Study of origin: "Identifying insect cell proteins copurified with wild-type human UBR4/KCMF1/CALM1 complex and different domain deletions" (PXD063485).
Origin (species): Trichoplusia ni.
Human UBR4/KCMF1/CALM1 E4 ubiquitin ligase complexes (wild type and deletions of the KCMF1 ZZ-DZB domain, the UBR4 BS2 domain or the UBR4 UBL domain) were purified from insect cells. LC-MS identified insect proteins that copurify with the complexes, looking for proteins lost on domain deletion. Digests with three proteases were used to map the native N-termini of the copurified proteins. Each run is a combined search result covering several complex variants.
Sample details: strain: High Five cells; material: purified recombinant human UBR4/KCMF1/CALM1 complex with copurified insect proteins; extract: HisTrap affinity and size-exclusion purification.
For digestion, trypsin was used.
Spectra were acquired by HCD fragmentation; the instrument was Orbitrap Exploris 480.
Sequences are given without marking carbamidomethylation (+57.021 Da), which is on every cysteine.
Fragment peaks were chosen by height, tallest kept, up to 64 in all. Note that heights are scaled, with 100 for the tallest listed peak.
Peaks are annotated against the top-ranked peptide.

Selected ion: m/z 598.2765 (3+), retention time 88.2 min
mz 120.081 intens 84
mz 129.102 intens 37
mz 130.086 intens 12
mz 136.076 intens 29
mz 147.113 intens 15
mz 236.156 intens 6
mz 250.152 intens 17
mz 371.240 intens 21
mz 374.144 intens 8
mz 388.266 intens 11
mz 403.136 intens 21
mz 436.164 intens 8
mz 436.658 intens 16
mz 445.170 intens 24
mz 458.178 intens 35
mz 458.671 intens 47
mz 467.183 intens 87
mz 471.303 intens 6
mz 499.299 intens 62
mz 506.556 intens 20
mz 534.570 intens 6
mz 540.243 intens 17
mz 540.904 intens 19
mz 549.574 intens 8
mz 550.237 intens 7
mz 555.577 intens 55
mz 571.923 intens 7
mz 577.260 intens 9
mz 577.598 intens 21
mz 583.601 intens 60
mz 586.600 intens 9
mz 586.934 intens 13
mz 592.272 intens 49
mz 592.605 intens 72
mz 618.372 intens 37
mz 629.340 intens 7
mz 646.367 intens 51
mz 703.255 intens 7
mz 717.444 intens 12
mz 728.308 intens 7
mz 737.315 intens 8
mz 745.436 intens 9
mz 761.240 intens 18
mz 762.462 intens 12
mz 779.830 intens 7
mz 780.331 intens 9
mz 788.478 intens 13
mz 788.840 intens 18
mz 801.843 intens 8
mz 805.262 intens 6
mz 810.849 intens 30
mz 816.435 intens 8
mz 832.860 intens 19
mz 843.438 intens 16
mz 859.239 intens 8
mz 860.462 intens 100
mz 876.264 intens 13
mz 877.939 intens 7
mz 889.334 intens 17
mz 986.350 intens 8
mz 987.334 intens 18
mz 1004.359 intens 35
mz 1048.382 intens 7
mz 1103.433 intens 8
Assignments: nothing assigned
Hits: unknown
Precursor neutral mass: 1791.808 Da